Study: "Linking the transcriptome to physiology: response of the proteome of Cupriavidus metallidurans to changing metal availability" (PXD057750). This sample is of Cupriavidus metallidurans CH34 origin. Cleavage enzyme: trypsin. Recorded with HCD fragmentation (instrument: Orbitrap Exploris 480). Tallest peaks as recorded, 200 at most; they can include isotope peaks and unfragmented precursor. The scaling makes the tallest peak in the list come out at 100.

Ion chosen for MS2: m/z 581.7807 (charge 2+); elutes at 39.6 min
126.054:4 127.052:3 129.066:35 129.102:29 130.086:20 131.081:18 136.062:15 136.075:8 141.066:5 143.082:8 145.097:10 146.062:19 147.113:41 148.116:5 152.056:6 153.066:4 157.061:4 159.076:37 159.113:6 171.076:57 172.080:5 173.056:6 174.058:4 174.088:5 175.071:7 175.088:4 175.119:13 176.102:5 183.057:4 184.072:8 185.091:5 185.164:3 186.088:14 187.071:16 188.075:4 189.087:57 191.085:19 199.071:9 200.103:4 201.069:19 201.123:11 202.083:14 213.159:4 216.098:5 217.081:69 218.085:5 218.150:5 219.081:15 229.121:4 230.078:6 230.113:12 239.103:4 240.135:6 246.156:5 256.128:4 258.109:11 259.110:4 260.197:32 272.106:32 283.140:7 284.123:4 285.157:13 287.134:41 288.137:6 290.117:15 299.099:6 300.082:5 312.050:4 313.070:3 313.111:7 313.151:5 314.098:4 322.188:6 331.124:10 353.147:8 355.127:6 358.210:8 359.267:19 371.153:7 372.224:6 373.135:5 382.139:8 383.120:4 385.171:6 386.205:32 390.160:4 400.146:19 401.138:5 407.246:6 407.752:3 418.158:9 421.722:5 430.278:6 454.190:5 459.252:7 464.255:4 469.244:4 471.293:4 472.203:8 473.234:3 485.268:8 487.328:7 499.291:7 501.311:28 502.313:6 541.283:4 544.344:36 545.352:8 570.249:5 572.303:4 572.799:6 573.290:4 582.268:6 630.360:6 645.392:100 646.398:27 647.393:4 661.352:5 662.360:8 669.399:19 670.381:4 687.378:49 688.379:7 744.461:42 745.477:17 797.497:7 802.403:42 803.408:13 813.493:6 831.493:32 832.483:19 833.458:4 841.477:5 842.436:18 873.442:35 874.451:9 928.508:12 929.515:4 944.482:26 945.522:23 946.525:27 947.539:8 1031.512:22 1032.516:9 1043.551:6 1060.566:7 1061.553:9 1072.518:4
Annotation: 175.119 y1 | 246.156 y2 | 430.278 y4 | 501.311 y5 | 630.360 y6 | 687.378 y7 | 802.403 y8 | 873.442 y9 | 944.482 y10 | 1031.512 y11 | 219.081 b2 | 290.117 b3 | 201.069 b2-H2O | 272.106 b3-H2O | 191.085 a2 | 230.113 int. SAA | 258.109 int. AAD | 373.135 int. ADGE | 259.110 int. AAD 13C | 502.313 y5 13C | 688.379 y7 13C | 803.408 y8 13C | 874.451 y9 13C | 1032.516 y11 13C
Best match: MSAADGEAALAR
ID confidence: firm, 99%
Share of listed intensity explained: 22% | Bond coverage: 10 of 11 | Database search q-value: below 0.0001 | Protein match: 3-hydroxybutyryl-CoA dehydrogenase (paaH, Q1LPR6) | Taxon: Cupriavidus metallidurans | Observed mass: 1161.547 Da | Residues whose order the peaks leave open: A9-L10